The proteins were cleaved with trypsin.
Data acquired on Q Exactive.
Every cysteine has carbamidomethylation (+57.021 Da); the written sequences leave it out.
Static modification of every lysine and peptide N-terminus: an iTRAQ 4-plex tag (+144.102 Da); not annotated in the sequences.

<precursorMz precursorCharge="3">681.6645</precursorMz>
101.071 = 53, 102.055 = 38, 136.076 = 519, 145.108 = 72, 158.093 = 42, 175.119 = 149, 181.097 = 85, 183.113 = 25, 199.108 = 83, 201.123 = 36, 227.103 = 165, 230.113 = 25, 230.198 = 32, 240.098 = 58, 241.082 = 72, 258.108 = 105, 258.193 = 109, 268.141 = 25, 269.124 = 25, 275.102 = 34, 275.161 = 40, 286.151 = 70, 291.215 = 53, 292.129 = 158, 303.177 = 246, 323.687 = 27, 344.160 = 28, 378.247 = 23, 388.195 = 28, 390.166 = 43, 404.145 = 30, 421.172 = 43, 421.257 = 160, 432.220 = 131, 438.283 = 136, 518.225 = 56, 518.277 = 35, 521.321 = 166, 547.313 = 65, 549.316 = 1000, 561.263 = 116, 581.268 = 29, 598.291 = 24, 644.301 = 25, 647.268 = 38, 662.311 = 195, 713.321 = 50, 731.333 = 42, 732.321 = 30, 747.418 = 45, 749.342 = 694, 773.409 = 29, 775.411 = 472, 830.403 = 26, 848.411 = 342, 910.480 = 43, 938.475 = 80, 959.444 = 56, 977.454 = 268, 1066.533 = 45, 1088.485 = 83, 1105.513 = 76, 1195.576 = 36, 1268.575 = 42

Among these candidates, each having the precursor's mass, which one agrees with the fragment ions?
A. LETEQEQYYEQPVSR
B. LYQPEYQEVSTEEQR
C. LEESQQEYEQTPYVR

Answer: B
b and y ions matched: 2 for A, 17 for B and 2 for C.

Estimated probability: 0.99
Ion assignments:
101.071  immonium Q
102.055  immonium E
136.076  immonium Y
145.108  whole tag
158.093  y_1-NH3
175.119  y_1
199.108  int. PE-CO
227.103  int. PE
230.113  int. QE-CO
230.198  a_1
240.098  int. QE-H2O
258.108  int. QE
258.193  b_1
286.151  y_2-NH3
292.129  int. YQ
303.177  y_2
390.166  int. PEY
421.172  int. EYQ
421.257  b_2
432.220  y_3
518.225  int. YQPE
521.321  a_3
549.316  b_3
561.263  y_4
644.301  y_5-H2O
647.268  int. PEYQE
662.311  y_5
731.333  y_6-H2O
732.321  y_6-NH3
747.418  a_5
749.342  y_6
775.411  b_5
830.403  y_7-H2O
848.411  y_7
910.480  a_6
938.475  b_6
959.444  y_8-H2O
977.454  y_8
1066.533  b_7
1088.485  y_9-NH3
1105.513  y_9
1195.576  b_8
1268.575  y_10